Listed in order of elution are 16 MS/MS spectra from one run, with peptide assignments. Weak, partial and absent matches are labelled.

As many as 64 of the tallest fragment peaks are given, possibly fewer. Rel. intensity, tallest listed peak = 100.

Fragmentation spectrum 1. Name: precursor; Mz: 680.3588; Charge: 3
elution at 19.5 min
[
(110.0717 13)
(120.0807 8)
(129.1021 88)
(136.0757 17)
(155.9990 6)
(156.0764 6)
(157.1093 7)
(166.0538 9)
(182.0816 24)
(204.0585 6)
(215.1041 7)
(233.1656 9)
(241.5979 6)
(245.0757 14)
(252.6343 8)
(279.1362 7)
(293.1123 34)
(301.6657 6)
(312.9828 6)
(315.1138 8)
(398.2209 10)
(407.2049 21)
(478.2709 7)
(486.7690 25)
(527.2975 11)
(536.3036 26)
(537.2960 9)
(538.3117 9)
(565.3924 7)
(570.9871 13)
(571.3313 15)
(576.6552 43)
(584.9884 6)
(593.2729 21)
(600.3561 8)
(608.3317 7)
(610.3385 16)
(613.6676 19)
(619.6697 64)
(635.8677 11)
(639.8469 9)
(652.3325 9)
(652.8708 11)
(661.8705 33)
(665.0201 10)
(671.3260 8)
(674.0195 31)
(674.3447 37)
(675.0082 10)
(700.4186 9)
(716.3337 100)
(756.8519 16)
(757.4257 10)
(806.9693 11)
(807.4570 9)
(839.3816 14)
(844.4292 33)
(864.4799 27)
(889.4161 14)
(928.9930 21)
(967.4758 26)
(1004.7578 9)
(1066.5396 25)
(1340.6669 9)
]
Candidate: unassigned

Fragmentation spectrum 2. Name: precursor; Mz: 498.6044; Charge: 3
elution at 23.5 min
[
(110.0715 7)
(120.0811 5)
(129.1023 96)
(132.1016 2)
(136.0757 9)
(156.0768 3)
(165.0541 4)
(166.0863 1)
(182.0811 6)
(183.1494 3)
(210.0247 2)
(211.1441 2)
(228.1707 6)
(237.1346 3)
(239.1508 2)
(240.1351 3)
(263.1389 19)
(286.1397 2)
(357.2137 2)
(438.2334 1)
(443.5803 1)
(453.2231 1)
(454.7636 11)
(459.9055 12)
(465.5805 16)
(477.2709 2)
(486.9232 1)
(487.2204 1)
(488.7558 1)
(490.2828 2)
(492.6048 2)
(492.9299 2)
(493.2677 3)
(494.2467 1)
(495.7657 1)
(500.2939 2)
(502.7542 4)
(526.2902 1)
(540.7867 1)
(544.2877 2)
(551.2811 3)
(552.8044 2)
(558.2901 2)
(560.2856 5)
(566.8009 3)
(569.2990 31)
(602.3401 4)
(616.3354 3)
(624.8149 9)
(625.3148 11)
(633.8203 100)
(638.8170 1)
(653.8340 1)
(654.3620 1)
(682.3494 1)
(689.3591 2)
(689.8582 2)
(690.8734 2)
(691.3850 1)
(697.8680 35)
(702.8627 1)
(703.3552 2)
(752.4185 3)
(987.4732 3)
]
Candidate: VKEGGDRPRHVPF
Certainty: confident
Other possibilities: none found
Formula: C66H104N22O18; Protein: Cytoplasmic polyadenylation element-binding protein 3 (CPEB3, Q8NE35); Species: Homo sapiens
Assigned peaks:
y1 166.0863
y2 263.1389
y6 752.4185
y7²⁺ 454.7636
y9²⁺ 540.7867
y10²⁺ 569.2990
y11²⁺ 633.8203
y12²⁺ 697.8680
y12³⁺ 465.5805
b2 228.1707
b3 357.2137
b10²⁺ 566.8009
b11²⁺ 616.3354
y11-H2O²⁺ 624.8149
y12-NH3²⁺ 689.3591
b2-NH3 211.1441
b10-NH3²⁺ 558.2901
p-H2O³⁺ 492.6048
p-NH3³⁺ 492.9299
internal HV 237.1346
imm. H 110.0715
imm. F 120.0811
p-NH3³⁺+i 493.2677
y11-H2O²⁺+i 625.3148
y12-NH3²⁺+i 689.8582

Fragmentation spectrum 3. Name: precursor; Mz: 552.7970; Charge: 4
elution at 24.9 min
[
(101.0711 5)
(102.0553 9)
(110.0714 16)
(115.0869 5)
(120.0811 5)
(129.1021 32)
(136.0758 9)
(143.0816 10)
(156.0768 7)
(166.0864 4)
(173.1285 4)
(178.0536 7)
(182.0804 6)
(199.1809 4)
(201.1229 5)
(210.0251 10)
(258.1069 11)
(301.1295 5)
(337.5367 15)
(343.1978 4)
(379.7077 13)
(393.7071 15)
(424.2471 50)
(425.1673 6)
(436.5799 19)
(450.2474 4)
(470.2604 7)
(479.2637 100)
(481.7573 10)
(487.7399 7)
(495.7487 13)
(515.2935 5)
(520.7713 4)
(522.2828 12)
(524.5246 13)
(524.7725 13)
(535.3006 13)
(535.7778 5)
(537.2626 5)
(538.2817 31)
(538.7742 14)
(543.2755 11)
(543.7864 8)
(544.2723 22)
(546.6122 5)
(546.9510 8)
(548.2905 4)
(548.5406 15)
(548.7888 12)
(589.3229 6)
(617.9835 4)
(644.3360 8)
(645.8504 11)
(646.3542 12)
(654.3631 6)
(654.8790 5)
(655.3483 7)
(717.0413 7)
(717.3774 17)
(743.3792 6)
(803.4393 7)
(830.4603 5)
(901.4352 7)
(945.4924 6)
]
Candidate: unassigned

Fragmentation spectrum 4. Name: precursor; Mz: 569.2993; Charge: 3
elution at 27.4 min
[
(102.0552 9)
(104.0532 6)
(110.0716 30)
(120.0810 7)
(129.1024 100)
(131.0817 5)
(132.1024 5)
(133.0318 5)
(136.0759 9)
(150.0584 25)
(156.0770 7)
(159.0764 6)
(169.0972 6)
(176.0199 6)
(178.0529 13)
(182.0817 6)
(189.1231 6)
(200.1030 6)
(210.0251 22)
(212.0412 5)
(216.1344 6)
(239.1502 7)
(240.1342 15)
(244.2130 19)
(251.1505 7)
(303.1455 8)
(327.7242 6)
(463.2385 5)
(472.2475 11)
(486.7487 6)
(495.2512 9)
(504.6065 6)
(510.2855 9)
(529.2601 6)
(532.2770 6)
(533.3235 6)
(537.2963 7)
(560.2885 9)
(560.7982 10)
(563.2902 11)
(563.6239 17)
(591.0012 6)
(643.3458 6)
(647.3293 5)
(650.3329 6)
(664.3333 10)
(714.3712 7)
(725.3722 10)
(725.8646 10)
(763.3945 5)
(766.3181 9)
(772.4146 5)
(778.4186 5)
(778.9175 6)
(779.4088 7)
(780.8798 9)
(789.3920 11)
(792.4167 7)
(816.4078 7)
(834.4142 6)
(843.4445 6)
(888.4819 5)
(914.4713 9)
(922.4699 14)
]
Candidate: none found

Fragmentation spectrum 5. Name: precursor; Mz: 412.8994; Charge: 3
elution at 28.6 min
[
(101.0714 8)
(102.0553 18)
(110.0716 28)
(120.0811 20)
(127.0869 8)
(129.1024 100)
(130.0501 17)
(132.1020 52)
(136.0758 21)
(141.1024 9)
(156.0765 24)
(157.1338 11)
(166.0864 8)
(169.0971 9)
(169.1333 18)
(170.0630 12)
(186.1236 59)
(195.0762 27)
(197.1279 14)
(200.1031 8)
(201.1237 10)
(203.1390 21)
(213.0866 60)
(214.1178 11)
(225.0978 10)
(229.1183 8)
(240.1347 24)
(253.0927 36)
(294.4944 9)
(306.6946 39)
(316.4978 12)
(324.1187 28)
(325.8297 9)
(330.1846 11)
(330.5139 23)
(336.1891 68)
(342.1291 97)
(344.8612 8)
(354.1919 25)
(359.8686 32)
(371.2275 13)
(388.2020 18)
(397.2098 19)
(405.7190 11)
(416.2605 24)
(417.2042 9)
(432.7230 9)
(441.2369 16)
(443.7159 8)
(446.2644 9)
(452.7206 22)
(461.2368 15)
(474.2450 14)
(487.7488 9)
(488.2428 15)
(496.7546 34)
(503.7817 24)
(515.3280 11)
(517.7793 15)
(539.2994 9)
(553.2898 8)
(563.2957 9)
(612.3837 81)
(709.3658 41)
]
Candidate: DHNRAKAQIAL
Certainty: fairly confident
Other possibilities: none found
Formula: C52H89N19O16; Protein: Malate dehydrogenase, cytoplasmic (MDH1, P40925); Species: Homo sapiens
Assigned peaks:
y1 132.1020
y2 203.1390
b2 253.0927
b7²⁺ 397.2098
b8²⁺ 461.2368
b9²⁺ 517.7793
b10²⁺ 553.2898
b7-H2O²⁺ 388.2020
b8-NH3²⁺ 452.7206
a2 225.0978
imm. Q 101.0714
imm. H 110.0716

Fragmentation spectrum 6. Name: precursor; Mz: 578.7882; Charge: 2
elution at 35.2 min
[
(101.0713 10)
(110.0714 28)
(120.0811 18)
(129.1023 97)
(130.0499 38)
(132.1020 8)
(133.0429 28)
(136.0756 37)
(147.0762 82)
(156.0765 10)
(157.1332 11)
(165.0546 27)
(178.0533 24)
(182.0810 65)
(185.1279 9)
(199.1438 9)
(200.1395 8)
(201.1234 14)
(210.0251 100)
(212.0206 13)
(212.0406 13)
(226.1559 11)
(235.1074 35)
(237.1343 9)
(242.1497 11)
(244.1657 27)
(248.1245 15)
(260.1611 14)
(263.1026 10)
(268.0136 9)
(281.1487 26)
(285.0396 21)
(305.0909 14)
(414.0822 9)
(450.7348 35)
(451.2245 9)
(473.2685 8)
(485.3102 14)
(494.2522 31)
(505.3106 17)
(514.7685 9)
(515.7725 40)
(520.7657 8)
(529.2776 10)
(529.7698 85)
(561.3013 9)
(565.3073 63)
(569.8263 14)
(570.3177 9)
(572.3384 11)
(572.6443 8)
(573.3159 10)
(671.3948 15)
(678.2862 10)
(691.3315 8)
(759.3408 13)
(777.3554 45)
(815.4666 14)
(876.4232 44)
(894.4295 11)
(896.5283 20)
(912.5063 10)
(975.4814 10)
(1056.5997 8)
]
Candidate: SGC(cam)STGKVVVY
Certainty: fairly confident
Other possibilities: none found
Formula: C49H81N13O17S; Protein: DDB1- and CUL4-associated factor 11 (DCAF11, Q8TEB1); Species: Homo sapiens
Assigned peaks:
y1 182.0810
y2 281.1487
b3 305.0909
b7 678.2862
b8 777.3554
b9 876.4232
b8-H2O 759.3408
imm. C(cam) 133.0429
imm. Y 136.0756

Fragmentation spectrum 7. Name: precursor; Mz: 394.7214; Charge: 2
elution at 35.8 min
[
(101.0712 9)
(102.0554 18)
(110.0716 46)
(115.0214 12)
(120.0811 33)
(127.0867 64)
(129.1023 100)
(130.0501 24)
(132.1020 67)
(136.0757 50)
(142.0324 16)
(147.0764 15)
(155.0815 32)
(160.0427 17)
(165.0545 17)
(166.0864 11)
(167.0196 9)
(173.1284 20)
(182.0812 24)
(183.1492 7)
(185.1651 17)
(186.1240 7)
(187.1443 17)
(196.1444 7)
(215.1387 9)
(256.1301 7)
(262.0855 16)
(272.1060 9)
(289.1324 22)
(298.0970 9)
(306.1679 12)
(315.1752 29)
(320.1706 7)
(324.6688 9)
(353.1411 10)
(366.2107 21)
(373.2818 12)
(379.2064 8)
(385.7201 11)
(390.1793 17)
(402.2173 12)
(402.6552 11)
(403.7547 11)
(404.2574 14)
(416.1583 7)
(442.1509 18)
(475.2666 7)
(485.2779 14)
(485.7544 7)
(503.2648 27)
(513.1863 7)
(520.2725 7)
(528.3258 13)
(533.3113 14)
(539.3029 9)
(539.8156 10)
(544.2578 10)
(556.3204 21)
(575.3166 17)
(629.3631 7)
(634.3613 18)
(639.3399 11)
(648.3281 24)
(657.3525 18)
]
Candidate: GPTC(cam)KIL
Certainty: fairly confident
Other possibilities: none found
Formula: C34H61N9O10S
Assigned peaks:
y1 132.1020
y3 373.2818
y4 533.3113
y5 634.3613
y6²⁺ 366.2107
b2 155.0815
b3 256.1301
b4 416.1583
b5 544.2578
b6-H2O²⁺ 320.1706
a2 127.0867
p-H2O²⁺ 385.7201
internal TC(cam)K 390.1793
internal C(cam)KI 402.2173
internal TC(cam)KI 503.2648

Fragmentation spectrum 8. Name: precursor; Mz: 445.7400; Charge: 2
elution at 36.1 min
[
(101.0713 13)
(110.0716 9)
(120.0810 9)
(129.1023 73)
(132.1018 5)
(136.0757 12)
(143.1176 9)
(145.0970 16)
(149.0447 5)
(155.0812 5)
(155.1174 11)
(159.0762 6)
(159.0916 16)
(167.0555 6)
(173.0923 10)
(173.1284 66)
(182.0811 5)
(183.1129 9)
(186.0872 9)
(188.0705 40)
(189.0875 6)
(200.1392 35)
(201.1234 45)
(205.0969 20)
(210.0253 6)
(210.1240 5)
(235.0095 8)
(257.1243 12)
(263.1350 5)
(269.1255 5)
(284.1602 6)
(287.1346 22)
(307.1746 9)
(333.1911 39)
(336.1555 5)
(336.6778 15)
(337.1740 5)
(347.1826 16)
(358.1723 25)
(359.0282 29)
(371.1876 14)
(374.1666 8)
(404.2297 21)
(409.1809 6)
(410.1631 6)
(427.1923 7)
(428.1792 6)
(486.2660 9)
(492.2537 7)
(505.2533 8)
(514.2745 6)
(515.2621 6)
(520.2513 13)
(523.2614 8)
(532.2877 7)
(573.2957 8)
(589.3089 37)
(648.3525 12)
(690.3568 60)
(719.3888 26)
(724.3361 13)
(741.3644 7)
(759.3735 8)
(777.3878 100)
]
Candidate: ISTGQAKW
Certainty: confident
Other possibilities: none found
Formula: C40H63N11O12; Protein: 2-oxoglutarate dehydrogenase-like, mitochondrial (OGDHL, Q9ULD0); Species: Homo sapiens
Assigned peaks:
y1 205.0969
y2 333.1911
y3 404.2297
y4 532.2877
y5 589.3089
y6 690.3568
y7 777.3878
b2 201.1234
y4-H2O 514.2745
y4-NH3 515.2621
y6-H2O²⁺ 336.6778
y7-H2O 759.3735
b2-H2O 183.1129
b3-H2O 284.1602
a2 173.1284
internal TG 159.0762
internal GQ 186.0872
internal ST 189.0875
internal AK 200.1392
internal GQA 257.1243
internal TGQ-H2O 269.1255
internal TGQ 287.1346
internal TGQA 358.1723
internal STGQ 374.1666
imm. Q 101.0713
imm. W 159.0916

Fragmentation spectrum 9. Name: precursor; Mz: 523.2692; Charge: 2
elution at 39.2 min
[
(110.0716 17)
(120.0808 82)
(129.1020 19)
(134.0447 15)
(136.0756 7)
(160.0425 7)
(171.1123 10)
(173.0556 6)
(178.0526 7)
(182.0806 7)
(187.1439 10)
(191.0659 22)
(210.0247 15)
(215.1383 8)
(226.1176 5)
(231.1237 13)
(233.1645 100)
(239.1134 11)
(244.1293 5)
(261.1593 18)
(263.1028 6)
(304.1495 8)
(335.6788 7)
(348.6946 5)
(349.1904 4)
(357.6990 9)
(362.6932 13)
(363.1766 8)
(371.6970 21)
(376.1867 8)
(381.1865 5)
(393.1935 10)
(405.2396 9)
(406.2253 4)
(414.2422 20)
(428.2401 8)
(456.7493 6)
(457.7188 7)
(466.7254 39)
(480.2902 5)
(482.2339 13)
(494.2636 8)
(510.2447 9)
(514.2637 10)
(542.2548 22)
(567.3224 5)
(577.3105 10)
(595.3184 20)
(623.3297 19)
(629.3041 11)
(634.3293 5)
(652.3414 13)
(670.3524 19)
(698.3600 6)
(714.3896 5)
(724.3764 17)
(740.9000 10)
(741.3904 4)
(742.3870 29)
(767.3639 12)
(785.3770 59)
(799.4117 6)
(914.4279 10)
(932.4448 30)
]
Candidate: LFDKHTLGD
Certainty: fairly confident
Other possibilities: none found
Formula: C47H72N12O15
Assigned peaks:
y1 134.0447
y2 191.0659
y3 304.1495
y5 542.2548
y6 670.3524
y6²⁺ 335.6788
y7 785.3770
y7²⁺ 393.1935
y8 932.4448
y8²⁺ 466.7254
b2 261.1593
b3 376.1867
b6 742.3870
b6²⁺ 371.6970
b7²⁺ 428.2401
b8²⁺ 456.7493
y2-H2O 173.0556
y6-H2O 652.3414
y7-H2O 767.3639
y8-H2O 914.4279
y8-H2O²⁺ 457.7188
b4-NH3²⁺ 244.1293
b5-H2O 623.3297
b6-H2O 724.3764
b6-H2O²⁺ 362.6932
a2 233.1645
a6 714.3896
p-H2O²⁺ 514.2637
internal LG 171.1123
internal TL-CO 187.1439
internal TL 215.1383
internal HT 239.1134
internal FD 263.1028
internal DKH 381.1865
internal KHTL 480.2902
internal DKHT 482.2339
imm. H 110.0716
imm. F 120.0808

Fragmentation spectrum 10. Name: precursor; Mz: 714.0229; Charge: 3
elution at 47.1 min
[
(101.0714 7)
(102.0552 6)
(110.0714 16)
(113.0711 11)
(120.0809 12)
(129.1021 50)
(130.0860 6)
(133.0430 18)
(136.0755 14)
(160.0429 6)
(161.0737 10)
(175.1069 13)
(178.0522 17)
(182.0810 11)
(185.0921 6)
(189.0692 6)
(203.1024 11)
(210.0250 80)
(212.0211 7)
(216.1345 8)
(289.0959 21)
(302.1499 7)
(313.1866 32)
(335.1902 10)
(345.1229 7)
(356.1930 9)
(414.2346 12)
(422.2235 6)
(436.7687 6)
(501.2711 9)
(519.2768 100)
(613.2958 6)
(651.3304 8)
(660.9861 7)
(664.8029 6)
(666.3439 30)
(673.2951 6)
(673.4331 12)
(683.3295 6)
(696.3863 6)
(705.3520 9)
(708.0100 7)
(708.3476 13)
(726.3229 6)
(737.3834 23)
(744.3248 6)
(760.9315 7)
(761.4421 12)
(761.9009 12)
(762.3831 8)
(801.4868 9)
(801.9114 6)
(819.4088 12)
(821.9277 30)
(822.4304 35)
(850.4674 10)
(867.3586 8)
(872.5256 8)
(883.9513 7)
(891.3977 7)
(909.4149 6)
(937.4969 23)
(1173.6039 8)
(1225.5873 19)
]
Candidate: no confident match

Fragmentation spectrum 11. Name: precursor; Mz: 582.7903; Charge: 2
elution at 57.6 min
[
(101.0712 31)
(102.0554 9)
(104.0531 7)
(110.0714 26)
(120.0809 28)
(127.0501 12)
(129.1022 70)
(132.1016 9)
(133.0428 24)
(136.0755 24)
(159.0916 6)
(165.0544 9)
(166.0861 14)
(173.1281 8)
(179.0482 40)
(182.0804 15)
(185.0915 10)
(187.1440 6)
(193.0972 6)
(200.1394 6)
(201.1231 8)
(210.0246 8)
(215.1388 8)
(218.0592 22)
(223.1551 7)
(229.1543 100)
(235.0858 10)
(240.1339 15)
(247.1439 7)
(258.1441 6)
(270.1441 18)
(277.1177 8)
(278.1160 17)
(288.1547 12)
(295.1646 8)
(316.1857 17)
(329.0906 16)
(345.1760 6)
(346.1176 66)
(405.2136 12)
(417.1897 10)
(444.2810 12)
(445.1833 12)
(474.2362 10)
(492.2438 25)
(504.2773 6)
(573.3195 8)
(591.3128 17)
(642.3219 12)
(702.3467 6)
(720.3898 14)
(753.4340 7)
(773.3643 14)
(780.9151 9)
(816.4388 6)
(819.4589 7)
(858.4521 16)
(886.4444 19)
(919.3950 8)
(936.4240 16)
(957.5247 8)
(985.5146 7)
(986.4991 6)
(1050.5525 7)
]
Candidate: C(cam)GQVFEKSPL
Certainty: confident
Other possibilities: none found
Formula: C51H81N13O16S; Protein: Large ribosomal subunit protein eL20 (RPL18A, Q02543); Species: Homo sapiens
Assigned peaks:
y1 132.1016
y2 229.1543
y3 316.1857
y4 444.2810
y5 573.3195
y6 720.3898
y7 819.4589
b2 218.0592
b3 346.1176
b4 445.1833
b8 936.4240
b3-NH3 329.0906
b8-NH3 919.3950
a1 133.0428
a4 417.1897
internal EKS 345.1760
internal FEK 405.2136
internal FEKS 492.2438
internal VFEK 504.2773
imm. Q 101.0712
imm. E 102.0554
imm. F 120.0809

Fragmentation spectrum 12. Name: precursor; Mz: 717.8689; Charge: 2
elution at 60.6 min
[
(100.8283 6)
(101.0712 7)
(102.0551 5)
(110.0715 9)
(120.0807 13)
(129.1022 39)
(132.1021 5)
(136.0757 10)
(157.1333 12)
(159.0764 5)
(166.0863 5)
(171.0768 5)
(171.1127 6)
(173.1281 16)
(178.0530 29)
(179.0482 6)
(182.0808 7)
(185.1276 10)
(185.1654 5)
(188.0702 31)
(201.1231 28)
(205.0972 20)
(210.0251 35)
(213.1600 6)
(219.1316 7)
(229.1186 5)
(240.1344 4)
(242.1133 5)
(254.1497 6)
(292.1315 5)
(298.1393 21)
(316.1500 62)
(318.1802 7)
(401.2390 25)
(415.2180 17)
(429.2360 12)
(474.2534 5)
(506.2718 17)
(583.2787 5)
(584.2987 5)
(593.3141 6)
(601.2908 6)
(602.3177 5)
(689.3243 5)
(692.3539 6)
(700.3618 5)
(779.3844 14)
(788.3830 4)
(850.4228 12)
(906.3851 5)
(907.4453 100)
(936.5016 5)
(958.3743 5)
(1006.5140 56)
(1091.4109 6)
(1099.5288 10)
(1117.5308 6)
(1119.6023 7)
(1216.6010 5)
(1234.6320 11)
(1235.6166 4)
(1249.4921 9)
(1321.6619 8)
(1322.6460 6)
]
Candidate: ISDIVGASRTSESL
Certainty: fairly confident
Other possibilities: none found
Formula: C59H103N17O24; Protein: Exportin-1 (XPO1, O14980); Species: Homo sapiens
Assigned peaks:
y1 132.1021
y2 219.1316
y6 692.3539
y7 779.3844
y8 850.4228
y9 907.4453
y10 1006.5140
y11 1119.6023
y12 1234.6320
y13 1321.6619
b2 201.1231
b3 316.1500
b4 429.2360
b12 1216.6010
b3-H2O 298.1393
a2 173.1281
a4 401.2390
internal AS 159.0764
internal IV-CO 185.1654
internal IV 213.1600
internal DI 229.1186
internal SDIV 415.2180
imm. E 102.0551

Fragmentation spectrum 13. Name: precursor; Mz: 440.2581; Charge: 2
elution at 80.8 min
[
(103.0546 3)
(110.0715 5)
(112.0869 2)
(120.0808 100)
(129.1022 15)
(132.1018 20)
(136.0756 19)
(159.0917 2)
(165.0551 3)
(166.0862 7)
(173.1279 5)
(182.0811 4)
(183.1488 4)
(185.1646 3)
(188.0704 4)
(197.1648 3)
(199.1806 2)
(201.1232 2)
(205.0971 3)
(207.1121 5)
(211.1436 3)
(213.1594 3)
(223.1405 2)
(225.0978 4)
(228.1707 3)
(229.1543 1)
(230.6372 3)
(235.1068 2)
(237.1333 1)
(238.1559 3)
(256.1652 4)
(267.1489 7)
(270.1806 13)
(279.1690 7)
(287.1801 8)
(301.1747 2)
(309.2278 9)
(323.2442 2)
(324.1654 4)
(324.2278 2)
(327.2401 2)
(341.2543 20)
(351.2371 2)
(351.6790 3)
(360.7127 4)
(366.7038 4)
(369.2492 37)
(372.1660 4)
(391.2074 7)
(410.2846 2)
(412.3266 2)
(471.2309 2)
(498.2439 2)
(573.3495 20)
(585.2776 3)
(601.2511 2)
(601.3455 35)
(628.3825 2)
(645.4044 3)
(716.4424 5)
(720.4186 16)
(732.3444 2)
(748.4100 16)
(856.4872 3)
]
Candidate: YARPIFL
Certainty: leaning
Other possibilities: none found
Assigned peaks:
y1 132.1018
y2 279.1690
y5 645.4044
y6 716.4424
b2 235.1068
b3 391.2074
b5 601.3455
b5²⁺ 301.1747
b6 748.4100
y5-NH3 628.3825
b4-NH3 471.2309
a2 207.1121
a5 573.3495
a6 720.4186
internal PI-CO 183.1488
internal PI 211.1436
imm. R-NH3 112.0869
imm. F 120.0808
imm. Y 136.0756

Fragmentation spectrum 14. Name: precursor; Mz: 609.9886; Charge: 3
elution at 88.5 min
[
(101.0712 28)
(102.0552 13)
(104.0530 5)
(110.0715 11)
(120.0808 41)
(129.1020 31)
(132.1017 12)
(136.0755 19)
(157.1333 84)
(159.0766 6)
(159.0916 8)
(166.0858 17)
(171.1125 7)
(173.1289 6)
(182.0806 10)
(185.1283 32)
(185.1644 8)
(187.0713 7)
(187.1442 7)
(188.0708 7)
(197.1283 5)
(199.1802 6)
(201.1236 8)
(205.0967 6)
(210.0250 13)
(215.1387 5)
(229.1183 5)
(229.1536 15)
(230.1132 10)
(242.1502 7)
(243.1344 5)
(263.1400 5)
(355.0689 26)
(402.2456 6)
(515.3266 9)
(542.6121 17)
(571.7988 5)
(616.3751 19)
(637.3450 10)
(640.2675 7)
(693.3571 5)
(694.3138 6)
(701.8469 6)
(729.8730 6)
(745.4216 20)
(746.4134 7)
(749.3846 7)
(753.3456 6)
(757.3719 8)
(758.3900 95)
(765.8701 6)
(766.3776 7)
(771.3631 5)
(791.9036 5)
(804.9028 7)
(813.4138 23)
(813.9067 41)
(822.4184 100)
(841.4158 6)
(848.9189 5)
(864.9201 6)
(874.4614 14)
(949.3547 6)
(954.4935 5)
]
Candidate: no confident match

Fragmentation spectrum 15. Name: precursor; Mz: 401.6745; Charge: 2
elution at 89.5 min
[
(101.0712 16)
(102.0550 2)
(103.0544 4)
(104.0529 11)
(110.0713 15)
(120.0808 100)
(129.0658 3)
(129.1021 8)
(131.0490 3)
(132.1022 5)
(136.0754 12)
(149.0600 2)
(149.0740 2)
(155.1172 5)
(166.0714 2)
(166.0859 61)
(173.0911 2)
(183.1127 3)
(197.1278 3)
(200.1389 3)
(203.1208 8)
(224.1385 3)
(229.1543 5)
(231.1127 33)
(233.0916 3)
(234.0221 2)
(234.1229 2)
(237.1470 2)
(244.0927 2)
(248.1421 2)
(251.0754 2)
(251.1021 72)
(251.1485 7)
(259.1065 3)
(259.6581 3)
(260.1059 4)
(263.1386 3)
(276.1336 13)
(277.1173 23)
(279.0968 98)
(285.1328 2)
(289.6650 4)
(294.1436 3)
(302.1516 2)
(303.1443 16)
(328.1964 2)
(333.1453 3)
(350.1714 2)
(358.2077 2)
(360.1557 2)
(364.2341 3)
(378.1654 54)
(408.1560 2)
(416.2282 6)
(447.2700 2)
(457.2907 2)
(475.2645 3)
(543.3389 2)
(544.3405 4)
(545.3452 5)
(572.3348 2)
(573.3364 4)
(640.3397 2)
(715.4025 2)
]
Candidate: YSAMSPF
Certainty: doubtful
Other possibilities: none found
Assigned peaks:
y1 166.0859
y2 263.1386
y3 350.1714
b2 251.1021
b2-H2O 233.0916
a3 294.1436
imm. M 104.0529
imm. F 120.0808
imm. Y 136.0754

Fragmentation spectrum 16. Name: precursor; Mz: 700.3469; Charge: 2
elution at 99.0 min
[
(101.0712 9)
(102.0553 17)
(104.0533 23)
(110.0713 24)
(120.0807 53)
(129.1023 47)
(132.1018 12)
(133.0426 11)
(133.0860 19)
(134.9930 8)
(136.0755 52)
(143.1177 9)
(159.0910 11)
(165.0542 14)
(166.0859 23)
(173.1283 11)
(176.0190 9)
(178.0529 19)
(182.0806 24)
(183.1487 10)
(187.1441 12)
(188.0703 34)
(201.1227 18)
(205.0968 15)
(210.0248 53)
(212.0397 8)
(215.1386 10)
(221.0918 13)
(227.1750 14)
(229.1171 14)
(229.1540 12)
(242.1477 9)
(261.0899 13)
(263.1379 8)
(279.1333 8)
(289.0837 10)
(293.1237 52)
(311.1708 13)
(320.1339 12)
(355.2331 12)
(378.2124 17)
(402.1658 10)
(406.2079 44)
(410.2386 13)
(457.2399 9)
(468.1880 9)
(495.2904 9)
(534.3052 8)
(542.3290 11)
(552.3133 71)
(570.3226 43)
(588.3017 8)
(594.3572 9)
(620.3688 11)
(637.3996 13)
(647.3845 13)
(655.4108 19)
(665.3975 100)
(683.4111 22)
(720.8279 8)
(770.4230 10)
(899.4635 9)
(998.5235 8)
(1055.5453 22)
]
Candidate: (ac)-MDLVLRVADYY
Certainty: leaning
Other possibilities: none found
Assigned peaks:
y1 182.0806
y7 899.4635
y8 998.5235
b2 289.0837
b3 402.1658
b6 770.4230
b9 1055.5453
a2 261.0899
imm. M 104.0533
imm. Y 136.0755

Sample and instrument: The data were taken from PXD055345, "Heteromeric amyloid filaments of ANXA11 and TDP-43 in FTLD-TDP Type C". Sample species: Homo sapiens. The sample: material: prefrontal cortex, sarkosyl-insoluble filament extract; clinical group: FTLD-TDP type C; extract: sarkosyl-insoluble, chymotrypsin digest; fraction: 2. Proteolysis was carried out with chymotrypsin. Instrument: Q Exactive Plus, HCD.